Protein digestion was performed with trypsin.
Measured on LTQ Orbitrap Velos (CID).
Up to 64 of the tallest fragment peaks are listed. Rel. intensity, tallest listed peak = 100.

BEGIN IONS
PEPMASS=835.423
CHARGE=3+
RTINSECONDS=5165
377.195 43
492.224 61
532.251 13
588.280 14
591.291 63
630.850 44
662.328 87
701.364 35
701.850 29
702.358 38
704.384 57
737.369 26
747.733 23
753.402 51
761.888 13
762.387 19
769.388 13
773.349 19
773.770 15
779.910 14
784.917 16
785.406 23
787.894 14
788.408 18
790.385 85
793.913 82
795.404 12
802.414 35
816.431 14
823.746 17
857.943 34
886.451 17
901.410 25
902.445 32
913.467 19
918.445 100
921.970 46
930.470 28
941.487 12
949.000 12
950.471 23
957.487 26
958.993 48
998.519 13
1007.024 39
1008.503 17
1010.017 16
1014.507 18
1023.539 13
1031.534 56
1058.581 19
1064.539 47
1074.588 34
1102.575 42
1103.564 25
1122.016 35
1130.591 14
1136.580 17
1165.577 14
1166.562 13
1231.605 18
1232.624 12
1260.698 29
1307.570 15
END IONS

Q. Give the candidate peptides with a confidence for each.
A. MDVNKLTQKSQEALQQAVDMAR - 99%

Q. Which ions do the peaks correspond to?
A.
y3 377.20
y4 492.22
b5 588.28
y5 591.29
y6 662.33
b6 701.36
b12 2+ 701.85
b12 2+ 13C 702.36
b13 2+ 737.37
y20 3+ 753.40
b14-H2O 2+ 784.92
b14-NH3 2+ 785.41
y14 2+ 787.89
y7 790.39
b14 2+ 793.91
b7 802.41
b15 2+ 857.94
y8-NH3 901.41
y16 2+ 902.45
b16-NH3 2+ 913.47
y8 918.45
b16 2+ 921.97
b8 930.47
y17-NH3 2+ 950.47
b17 2+ 957.49
y17 2+ 958.99
b18-NH3 2+ 998.52
b18 2+ 1007.02
y9-NH3 1014.51
y9 1031.53
b19 2+ 1064.54
y10 1102.58
b21 2+ 1165.58
y11 1231.61